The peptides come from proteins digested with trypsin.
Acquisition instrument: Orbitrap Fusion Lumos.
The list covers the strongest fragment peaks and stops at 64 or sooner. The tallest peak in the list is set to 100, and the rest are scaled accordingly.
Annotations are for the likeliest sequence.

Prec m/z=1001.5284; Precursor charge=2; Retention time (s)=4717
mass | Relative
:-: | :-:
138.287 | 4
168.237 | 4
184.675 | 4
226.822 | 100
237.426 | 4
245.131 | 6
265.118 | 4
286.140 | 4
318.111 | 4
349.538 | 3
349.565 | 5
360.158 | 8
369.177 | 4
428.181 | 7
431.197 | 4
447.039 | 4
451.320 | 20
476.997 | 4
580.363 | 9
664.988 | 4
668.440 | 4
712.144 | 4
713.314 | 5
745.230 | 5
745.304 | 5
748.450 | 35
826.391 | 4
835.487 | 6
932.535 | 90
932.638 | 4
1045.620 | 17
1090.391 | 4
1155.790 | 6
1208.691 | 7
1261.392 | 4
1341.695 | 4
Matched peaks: b_2 (245.131) | internal TY (265.118) | internal DAV (286.140) | internal MDA (318.111) | b_3 (360.158) | internal TYY (428.181) | b_4 (431.197) | y_1 (451.320) | y_2 (580.363) | y_4 (748.450) | y_5 (835.487) | y_6 (932.535) | y_7 (1045.620) | y_8 (1208.691)
Call: LMDAVTYYLPSPAEK[+304.2071]
Confidence: 99%
Monoisotopic mass: 2001.0454 Da
Error: -1.6 ppm
Intensity explained: 54%
Bonds covered: 10 of 14
From protein: Elongation factor G 2 (fusA2, Q6MP77)
Residues: 273-287
Precursor neutral mass: 2001.042 Da